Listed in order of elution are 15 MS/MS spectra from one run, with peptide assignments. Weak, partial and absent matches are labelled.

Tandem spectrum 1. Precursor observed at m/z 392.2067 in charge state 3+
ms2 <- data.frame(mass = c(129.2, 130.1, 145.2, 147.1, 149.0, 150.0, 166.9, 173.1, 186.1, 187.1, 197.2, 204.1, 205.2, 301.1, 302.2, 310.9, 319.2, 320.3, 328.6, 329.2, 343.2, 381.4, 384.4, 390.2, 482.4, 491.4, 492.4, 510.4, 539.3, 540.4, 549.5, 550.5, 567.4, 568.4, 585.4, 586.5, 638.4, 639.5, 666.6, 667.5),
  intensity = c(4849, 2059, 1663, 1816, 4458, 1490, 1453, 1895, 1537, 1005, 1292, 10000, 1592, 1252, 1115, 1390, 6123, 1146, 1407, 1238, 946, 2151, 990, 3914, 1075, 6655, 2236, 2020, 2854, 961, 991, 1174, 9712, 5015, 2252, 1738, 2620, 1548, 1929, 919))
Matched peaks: {"y1 +K": 147.1, "y2 +G": 204.1, "y3 +D": 319.2, "y4 +A": 390.2, "y5 +T": 491.4, "b5": 585.4, "y1-H2O": 129.2, "y2-H2O": 186.1, "y3-H2O": 301.1, "b7-H2O(2+)": 384.4, "y5 isotope": 492.4}
Peptide: ELREGVTADGK
Estimated probability: 99%

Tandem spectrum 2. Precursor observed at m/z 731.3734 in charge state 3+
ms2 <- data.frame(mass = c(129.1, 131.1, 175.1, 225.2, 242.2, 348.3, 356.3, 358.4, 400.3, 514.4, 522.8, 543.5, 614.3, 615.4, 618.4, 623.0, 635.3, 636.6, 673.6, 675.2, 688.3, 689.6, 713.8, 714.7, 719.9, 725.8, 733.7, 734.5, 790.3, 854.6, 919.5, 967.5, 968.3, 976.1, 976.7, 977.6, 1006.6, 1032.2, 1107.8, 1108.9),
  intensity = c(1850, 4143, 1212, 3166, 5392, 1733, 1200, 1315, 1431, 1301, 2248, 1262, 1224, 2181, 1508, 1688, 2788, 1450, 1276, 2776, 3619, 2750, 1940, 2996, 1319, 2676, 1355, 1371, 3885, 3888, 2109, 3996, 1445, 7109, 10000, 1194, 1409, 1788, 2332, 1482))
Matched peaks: {"y6": 635.3, "y7 +V": 734.5, "y11": 1006.6, "y12 +T": 1107.8, "y13(2+) +K": 618.4, "y14(2+) +L": 675.2, "y16(2+) +TE": 790.3, "y17(2+) +E": 854.6, "y18(2+) +E": 919.5, "y19(2+) +N": 976.1, "b2 +LQ": 242.2, "b3 +N": 356.3, "b5 +EE": 614.3, "b9(2+)": 543.5, "y1-H2O": 129.1, "b2-NH3": 225.2, "b6(2+) or y3-H2O": 358.4, "y12 isotope": 1108.9}
Peptide: LQNEETELKTGGGTVTSAQTK
Estimated probability: 99%

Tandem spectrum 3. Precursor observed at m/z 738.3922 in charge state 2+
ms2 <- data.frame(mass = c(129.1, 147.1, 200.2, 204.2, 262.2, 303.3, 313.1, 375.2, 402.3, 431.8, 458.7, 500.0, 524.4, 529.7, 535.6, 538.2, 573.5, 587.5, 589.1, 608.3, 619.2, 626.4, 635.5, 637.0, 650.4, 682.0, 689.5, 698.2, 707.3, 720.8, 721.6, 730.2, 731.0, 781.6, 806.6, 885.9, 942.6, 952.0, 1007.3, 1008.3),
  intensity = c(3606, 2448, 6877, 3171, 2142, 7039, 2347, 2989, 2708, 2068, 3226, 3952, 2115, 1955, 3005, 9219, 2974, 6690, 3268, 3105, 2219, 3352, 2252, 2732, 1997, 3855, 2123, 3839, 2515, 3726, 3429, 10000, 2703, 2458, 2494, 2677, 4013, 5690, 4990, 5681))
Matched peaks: {"y1 +K": 147.1, "y2 +G": 204.2, "y3 +V": 303.3, "y4 +V": 402.3, "y13(2+)": 682.0, "b5": 535.6, "b8 +GVD": 806.6, "b11(2+) +HMV": 587.5, "b12(2+) +V": 637.0, "y1-H2O": 129.1}
Peptide: ILGNHGVDHMVVGK
Estimated probability: 99%

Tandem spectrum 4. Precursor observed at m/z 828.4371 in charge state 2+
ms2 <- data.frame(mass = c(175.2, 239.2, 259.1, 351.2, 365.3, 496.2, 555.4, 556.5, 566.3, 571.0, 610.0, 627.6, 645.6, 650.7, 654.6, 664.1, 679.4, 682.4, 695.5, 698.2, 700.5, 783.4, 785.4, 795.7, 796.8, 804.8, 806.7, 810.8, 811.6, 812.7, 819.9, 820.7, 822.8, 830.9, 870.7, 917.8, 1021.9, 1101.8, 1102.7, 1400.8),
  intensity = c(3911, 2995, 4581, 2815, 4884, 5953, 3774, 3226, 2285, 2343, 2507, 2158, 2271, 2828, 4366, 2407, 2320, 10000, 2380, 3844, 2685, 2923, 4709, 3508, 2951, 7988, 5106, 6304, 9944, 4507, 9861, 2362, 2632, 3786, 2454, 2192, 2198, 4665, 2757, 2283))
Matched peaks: {"y1 +R": 175.2, "y6": 645.6, "y9 +GPA": 870.7, "y11 +AC(+57.02)": 1101.8, "y14 +GIE": 1400.8, "b5": 555.4, "b2-NH3": 239.2, "y11 isotope": 1102.7}
Peptide: VRGIEAC(+57.02)GPAGQLATR
Estimated probability: 90%

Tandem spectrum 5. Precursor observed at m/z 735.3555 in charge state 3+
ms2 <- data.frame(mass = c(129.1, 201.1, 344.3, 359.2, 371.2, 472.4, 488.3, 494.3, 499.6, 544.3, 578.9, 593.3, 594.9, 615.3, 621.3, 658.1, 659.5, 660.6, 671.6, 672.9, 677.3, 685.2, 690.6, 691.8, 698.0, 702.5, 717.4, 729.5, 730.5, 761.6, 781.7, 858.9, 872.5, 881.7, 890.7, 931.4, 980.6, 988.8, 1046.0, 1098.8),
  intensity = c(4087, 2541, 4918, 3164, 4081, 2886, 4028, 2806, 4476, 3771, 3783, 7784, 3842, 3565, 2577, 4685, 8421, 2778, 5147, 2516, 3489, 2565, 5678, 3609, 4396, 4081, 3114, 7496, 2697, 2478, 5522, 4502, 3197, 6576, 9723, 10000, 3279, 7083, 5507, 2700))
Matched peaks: {"y3 +SPR": 359.2, "y4 +E": 488.3, "y6 +SD": 690.6, "y8 +TV": 890.7, "y10(2+) +HE": 578.9, "y12(2+) +NY": 717.4, "y13(2+) +K": 781.7, "y15(2+) +SL": 881.7, "y16(2+) +V": 931.4, "y16(3+)": 621.3, "y17(2+) +D": 988.8, "y17(3+)": 659.5, "y18(2+) +D": 1046.0, "y18(3+)": 698.0, "b3 +IDD": 344.3, "b10(2+)": 593.3, "b11(2+) +E": 658.1, "a2": 201.1}
Peptide: IDDVSLKNYHETVSDESPR
Estimated probability: 99%

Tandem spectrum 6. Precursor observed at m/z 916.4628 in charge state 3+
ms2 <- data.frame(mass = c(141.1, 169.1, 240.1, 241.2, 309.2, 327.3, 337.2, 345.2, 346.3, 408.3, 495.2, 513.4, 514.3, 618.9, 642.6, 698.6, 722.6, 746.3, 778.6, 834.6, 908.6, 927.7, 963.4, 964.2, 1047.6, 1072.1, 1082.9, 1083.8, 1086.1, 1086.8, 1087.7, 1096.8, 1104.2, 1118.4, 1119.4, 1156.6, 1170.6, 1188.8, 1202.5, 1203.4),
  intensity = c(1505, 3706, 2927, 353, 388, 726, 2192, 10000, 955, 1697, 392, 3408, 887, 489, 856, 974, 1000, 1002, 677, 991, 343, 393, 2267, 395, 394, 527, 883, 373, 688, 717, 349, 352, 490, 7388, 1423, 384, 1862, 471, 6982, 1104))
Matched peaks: {"y4": 345.2, "y6 +PA": 513.4, "b18(2+)": 927.7, "b18(3+)": 618.9, "b19(2+) +A": 963.4, "b19(3+)": 642.6, "b21(3+) +PA": 698.6, "b22(2+) +A": 1082.9, "b23(2+) +A": 1118.4, "b25(2+) +PA": 1202.5, "y6-H2O": 495.2, "b2-H2O": 141.1, "b4-H2O": 309.2, "y6 isotope": 514.3}
Peptide: TGAPRRPGM(+15.99)PSFSQQPAAAPAAAPAPAAS
Estimated probability: 60%

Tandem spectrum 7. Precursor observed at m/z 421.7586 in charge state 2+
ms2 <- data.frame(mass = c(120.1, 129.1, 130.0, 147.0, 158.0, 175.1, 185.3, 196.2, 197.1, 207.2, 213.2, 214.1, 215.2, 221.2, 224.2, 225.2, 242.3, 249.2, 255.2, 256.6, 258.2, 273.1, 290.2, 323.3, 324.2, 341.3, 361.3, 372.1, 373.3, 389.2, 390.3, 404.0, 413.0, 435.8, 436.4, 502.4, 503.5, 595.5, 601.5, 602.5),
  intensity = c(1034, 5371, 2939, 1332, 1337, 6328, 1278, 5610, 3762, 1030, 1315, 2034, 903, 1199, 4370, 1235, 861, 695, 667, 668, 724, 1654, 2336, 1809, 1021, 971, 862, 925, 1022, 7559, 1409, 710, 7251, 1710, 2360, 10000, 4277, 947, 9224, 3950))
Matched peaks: {"y1 +R": 175.1, "y2 +D": 290.2, "y3 +V": 389.2, "y4 +L": 502.4, "y5 +V": 601.5, "b2 +QL": 242.3, "b3 +V": 341.3, "y2-NH3": 273.1, "b2-H2O": 224.2, "a2": 214.1, "p-H2O(2+)": 413.0, "y3 isotope": 390.3, "y4 isotope": 503.5, "y5 isotope": 602.5}
Peptide: QLVLVDR
Estimated probability: 99%

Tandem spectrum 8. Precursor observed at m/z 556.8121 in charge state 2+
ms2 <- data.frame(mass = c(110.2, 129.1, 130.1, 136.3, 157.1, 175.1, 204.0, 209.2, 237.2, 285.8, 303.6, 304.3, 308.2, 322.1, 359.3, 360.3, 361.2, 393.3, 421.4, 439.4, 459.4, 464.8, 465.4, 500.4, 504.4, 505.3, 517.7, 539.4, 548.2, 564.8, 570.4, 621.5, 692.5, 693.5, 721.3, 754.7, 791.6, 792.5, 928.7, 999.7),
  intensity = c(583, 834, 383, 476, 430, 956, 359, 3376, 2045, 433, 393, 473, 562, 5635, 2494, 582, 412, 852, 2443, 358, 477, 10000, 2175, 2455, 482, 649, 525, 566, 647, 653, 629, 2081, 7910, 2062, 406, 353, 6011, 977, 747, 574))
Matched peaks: {"y1 +R": 175.1, "y3 +LA": 359.3, "y5 +FD": 621.5, "y6 +A": 692.5, "y7 +V": 791.6, "y8 +H": 928.7, "y8(2+)": 464.8, "y9 +A": 999.7, "y9(2+)": 500.4, "b3 +IAH": 322.1, "b4 +V": 421.4, "b7 +AFD": 754.7, "b3-H2O": 304.3, "a4": 393.3, "H immonium": 110.2, "y3 isotope": 360.3, "y6 isotope": 693.5, "y7 isotope": 792.5}
Peptide: IAHVAFDLAR
Estimated probability: 99%

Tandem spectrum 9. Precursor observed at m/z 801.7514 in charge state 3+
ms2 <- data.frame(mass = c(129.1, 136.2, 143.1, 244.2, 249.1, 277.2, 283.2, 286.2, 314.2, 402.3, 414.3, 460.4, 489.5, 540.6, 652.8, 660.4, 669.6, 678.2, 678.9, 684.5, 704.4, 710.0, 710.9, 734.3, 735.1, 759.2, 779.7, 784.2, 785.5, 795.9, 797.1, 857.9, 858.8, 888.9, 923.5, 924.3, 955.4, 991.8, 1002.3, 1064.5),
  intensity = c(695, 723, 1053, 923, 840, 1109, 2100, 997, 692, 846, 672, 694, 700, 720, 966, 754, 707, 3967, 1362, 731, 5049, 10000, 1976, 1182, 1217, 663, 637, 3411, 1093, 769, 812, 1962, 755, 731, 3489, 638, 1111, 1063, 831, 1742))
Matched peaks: {"y4": 402.3, "y13(2+)": 678.2, "y14(2+) +L": 734.3, "y15(2+) +V": 784.2, "y16(2+) +F": 857.9, "y20(2+)": 1064.5, "y20(3+)": 710.0, "b2 +IY": 277.2, "y1-H2O": 129.1, "a2": 249.1, "Y immonium": 136.2}
Peptide: IYPGQMFVLPNNESKPSVPSAK
Estimated probability: 90%

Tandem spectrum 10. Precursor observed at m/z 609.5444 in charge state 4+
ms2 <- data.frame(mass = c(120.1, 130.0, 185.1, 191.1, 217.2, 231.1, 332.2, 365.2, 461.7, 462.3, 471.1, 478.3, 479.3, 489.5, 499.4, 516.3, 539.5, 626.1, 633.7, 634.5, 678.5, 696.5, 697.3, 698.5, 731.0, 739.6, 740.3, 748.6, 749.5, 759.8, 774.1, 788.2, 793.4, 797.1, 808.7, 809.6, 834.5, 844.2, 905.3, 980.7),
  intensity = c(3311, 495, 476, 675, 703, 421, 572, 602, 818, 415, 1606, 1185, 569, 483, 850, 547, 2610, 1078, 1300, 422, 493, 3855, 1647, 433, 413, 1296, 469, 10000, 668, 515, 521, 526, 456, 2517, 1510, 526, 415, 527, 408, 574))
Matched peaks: {"y3 +AFK": 365.2, "y4 +L": 478.3, "y6 +SM": 696.5, "b2 +TE": 231.1, "b8": 980.7, "b9(2+) +P": 539.5, "b13(2+)": 748.6, "b13(3+)": 499.4, "y6-H2O": 678.5, "b13-H2O(2+)": 739.6, "a3": 332.2, "y8(2+) or b4-H2O": 471.1, "y14(2+) or b14(2+)": 797.1, "F immonium": 120.1, "y6 isotope": 697.3}
Peptide: TEEEVVRHPTDSDPFSMLAFK
Estimated probability: 90%

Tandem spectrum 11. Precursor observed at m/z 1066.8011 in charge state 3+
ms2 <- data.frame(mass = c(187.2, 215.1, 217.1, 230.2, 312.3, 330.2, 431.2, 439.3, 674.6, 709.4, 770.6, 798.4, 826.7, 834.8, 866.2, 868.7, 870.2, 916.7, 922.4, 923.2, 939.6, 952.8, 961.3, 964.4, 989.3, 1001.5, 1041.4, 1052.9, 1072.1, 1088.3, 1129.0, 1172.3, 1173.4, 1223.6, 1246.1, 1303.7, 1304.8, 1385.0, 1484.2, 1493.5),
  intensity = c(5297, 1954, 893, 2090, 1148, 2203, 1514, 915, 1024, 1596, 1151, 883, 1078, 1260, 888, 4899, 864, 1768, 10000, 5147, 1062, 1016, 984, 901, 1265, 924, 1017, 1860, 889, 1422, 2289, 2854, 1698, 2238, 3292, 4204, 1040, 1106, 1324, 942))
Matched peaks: {"y15(2+)": 826.7, "y21(2+)": 1172.3, "y24(2+) +YDF": 1385.0, "b2 +TL": 215.1, "b3 +D": 330.2, "b4 +T": 431.2, "b6 +YD": 709.4, "b3-H2O": 312.3, "a2": 187.2}
Peptide: TLDTYDFSDTDIC(+57.02)LM(+15.99)SAGGETSKEWSPR
Estimated probability: 90%

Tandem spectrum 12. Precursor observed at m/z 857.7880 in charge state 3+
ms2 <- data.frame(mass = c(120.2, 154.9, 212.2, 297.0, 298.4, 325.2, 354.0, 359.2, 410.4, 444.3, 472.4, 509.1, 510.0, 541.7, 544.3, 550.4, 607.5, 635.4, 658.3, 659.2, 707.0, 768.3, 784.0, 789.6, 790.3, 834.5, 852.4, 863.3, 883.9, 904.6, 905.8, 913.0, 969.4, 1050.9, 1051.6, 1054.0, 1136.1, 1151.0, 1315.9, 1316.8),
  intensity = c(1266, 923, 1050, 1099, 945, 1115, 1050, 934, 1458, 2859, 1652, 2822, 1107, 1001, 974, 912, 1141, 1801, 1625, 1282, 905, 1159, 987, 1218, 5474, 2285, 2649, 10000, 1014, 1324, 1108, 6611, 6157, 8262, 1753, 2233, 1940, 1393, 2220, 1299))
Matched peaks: {"y5(2+)": 298.4, "y13": 1315.9, "y13(2+)": 658.3, "y18(2+)": 863.3, "y19(2+) +V": 913.0, "y20(2+) +L": 969.4, "y21(2+) +Y": 1050.9, "b4": 359.2, "b5 +L": 472.4, "b6 +Y": 635.4, "a5": 444.3, "y17(2+) or b18(2+)": 834.5, "y8 or b9": 904.6, "F immonium": 120.2, "y13 isotope": 1316.8}
Peptide: FGPGLYLVGGGTHPGSGLPVIYEGAR
Estimated probability: 90%

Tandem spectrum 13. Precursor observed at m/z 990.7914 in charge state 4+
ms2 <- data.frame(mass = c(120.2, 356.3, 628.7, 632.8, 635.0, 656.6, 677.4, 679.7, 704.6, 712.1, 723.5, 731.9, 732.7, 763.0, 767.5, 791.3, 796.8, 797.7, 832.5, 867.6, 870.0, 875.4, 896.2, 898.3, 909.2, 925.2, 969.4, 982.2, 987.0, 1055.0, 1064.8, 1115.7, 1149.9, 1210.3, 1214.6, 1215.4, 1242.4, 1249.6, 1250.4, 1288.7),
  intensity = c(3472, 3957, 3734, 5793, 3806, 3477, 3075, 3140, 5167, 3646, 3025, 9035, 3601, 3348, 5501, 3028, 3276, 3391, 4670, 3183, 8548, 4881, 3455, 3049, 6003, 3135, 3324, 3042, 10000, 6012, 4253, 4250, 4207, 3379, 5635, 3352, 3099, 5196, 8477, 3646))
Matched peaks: {"y18(2+)": 1064.8, "y20(2+) +AV": 1149.9, "y21(2+) +E": 1214.6, "y24(3+) +GHA": 898.3, "b12(2+)": 635.0, "b14(2+) +GH": 731.9, "b15(2+) +A": 767.5, "b17(2+) +EA": 867.6, "b24(3+)": 870.0, "y22(2+) or y34(3+)": 1249.6, "F immonium": 120.2}
Peptide: LTATAVRVPVFIGHAEAVNVEFERPISPEQATEILR
Estimated probability: 90%

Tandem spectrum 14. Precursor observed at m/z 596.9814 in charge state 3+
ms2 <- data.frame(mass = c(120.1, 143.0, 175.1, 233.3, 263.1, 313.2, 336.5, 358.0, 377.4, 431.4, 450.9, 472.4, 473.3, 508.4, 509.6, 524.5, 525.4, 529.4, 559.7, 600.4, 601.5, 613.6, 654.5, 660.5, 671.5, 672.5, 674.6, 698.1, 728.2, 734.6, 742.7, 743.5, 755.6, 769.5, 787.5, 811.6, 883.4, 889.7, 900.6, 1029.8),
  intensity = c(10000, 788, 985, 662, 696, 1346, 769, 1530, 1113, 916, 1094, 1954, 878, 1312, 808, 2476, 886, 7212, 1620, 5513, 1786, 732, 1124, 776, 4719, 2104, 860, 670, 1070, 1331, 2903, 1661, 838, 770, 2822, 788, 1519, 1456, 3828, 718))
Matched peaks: {"y1 +R": 175.1, "y4 +PTV": 472.4, "y5 +G": 529.4, "y6 +A": 600.4, "y7 +A": 671.5, "y7(2+)": 336.5, "y8 +A": 742.7, "y9 +F": 889.7, "b7": 787.5, "b8 +L": 900.6, "b8(2+)": 450.9, "b9(2+) +F": 524.5, "b5-NH3": 508.4, "b7-H2O": 769.5, "y11(2+) or b10(2+)": 559.7, "y7-NH3 or b6-H2O": 654.5, "F immonium": 120.1, "y6 isotope": 601.5, "y8 isotope": 743.5}
Peptide: QLDPAFDLFAAAGPTVR
Estimated probability: 99%

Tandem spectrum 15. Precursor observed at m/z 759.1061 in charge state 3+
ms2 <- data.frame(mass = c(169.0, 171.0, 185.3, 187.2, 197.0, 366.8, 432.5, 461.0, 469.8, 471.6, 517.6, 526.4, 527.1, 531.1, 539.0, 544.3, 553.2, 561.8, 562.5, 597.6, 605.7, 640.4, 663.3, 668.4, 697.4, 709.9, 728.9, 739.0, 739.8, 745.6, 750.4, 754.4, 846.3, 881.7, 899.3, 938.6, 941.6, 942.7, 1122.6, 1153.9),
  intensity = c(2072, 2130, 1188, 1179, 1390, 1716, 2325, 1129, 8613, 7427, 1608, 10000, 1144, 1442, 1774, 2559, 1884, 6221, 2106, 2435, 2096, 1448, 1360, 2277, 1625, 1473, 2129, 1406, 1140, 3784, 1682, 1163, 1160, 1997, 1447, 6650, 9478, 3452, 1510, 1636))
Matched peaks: {"y7": 745.6, "y9 +PV": 941.6, "y9(2+)": 471.6, "y11 +VI": 1153.9, "y15(2+)": 754.4, "b9": 881.7, "b10 +G": 938.6, "b10(2+)": 469.8, "b11(2+) +L": 526.4, "b12 +A": 1122.6, "b12(2+)": 561.8, "b8-H2O": 750.4, "b11-H2O(2+)": 517.6, "y9 isotope": 942.7}
Peptide: HGLNTGTSLGLAVIPVIIGDSLK
Estimated probability: 90%

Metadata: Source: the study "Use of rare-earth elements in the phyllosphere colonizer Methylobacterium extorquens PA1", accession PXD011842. Sampled organism(s): Methylorubrum extorquens PA1. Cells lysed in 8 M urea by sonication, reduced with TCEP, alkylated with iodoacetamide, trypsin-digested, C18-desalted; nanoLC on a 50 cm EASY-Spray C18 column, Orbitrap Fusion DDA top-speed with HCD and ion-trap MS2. Recorded for this sample: strain: PA1; material: bacterial cells. For digestion, trypsin was used. Data were collected with HCD fragmentation on Orbitrap Fusion. Fragment m/z values are accurate only to about 0.5.